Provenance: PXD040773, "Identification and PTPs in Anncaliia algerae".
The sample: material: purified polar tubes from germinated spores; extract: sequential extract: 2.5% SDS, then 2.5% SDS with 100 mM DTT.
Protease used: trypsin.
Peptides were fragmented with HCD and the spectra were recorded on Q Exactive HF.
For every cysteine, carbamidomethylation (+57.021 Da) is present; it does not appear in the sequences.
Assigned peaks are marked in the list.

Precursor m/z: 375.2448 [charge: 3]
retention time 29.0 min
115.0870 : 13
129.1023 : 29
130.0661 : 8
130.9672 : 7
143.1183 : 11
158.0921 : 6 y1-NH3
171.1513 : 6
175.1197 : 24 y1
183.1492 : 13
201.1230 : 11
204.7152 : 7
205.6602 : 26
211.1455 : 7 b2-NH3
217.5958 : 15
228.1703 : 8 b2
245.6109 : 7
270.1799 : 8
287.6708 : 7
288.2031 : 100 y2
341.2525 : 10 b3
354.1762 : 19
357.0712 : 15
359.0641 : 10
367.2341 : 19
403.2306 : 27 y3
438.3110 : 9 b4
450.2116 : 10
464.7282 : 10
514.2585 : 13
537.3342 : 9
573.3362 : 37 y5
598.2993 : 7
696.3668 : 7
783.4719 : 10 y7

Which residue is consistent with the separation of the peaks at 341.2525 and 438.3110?
The distance between the peaks is 97.0585, which fits the residue mass of proline (P), 97.0528.

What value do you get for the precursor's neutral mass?
The value is 1122.713 Da, the product of (m/z − 1.00728) and 3.

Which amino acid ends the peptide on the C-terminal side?
R, arginine.

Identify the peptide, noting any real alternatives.
VKLPLGIDIR (0.99)

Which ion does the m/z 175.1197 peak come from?
m/z 175.1197 is y1: the last residue (R), charge 1+.

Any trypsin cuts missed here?
The count is 1, after K2.

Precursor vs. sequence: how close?
m/z calculated: 375.2448. Resulting error: +0.1 ppm.

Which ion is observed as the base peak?
The identity of the m/z 288.2031 peak is y2: the last 2 residues (IR), charge 1+.